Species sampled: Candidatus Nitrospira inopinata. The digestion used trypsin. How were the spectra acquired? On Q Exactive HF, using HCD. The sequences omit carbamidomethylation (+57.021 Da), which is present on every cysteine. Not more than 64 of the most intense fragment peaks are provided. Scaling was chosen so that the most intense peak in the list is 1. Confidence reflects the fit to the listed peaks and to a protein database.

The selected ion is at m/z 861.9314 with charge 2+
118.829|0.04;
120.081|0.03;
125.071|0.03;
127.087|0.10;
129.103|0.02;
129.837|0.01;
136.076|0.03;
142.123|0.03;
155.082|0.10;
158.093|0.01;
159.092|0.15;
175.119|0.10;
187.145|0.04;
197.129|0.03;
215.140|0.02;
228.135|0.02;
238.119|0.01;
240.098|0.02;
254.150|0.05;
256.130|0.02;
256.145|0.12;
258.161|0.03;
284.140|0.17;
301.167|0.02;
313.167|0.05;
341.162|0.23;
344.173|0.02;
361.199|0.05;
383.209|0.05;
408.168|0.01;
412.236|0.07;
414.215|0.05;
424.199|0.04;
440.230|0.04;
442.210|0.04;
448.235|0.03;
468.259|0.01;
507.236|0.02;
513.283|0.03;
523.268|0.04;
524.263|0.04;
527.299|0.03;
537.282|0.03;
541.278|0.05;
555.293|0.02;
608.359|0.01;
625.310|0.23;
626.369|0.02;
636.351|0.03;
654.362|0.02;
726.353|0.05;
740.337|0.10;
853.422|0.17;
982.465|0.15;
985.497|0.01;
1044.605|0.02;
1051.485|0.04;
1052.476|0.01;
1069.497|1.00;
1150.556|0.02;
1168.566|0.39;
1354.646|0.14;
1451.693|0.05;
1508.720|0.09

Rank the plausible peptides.
LTGPWVSELDTYWR
Match probability: 0.99

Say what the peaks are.
127.087 (int(GP-CO)), 136.076 (imm Y), 155.082 (int(GP)), 158.093 (y1-NH3), 159.092 (imm W), 175.119 (y1), 187.145 (a2), 197.129 (b2-H2O), 215.140 (b2), 238.119 (int(TGP-H2O)), 254.150 (b3-H2O), 256.130 (int(TGP)), 256.145 (int(PW-CO)), 284.140 (int(PW)), 341.162 (int(GPW)), 344.173 (y2-NH3), 361.199 (y2), 383.209 (int(PWV)), 440.230 (int(GPWV)), 442.210 (int(TGPW)), 507.236 (y3-NH3), 524.263 (y3), 527.299 (a5), 537.282 (b5-H2O), 555.293 (b5), 625.310 (y4), 626.369 (a6), 636.351 (b6-H2O), 654.362 (b6), 726.353 (y11 2+), 740.337 (y5), 853.422 (y6), 982.465 (y7), 1051.485 (y8-H2O), 1052.476 (y8-NH3), 1069.497 (y8), 1150.556 (y9-H2O), 1168.566 (y9), 1354.646 (y10), 1451.693 (y11), 1508.720 (y12)

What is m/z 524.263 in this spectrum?
Ion y3 is the peak at m/z 524.263: the last 3 residues (YWR), charge 1+.